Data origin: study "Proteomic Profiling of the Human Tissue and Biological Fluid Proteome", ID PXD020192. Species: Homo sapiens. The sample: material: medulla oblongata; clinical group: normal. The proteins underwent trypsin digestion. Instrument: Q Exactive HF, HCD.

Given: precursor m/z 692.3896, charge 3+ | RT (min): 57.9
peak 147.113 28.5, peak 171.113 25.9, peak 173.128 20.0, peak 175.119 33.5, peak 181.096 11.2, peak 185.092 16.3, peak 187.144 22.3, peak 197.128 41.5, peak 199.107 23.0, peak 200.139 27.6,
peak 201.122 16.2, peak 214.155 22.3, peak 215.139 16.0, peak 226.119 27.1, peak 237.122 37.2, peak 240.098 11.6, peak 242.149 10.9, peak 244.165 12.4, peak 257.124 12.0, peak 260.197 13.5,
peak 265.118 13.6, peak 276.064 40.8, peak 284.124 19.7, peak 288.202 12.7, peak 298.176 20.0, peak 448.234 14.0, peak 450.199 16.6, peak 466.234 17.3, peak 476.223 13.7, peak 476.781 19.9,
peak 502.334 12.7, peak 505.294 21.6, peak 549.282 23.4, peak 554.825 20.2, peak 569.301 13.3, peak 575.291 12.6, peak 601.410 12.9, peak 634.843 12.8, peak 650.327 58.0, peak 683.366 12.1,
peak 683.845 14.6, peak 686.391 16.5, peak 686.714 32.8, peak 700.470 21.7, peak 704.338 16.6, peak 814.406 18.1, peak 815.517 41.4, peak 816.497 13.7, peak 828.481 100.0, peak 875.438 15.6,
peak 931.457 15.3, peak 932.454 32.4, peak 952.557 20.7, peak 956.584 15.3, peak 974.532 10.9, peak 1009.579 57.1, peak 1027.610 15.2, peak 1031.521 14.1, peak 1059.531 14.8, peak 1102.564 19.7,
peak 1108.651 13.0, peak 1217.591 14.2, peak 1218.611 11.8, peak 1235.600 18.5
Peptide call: QQVHVELDVAKPDLTAALK
Estimated confidence: strong, 90%
Close rivals: none found
Mods: none
Chemical formula: C92H155N25O29
Monoisotopic mass: 2074.1423 Da
Share of listed intensity explained: 28%
Cleavages seen: 6 of 18
Neutral mass: 2074.147 Da
Residues the ladder does not order: V3-V9, P12-A17
Ion assignments: 147.11 y1; 260.20 y2; 828.48 y8; 956.58 y9; 1027.61 y10; 257.12 b2; 240.10 b2-NH3; 476.22 b4-NH3; 575.29 b5-NH3; 704.34 b6-NH3; 931.46 b8-H2O; 932.45 b8-NH3; 466.23 b8-H2O++; 1031.52 b9-NH3; 1102.56 b10-NH3; 686.39 prec-H2O+++; 686.71 prec-NH3+++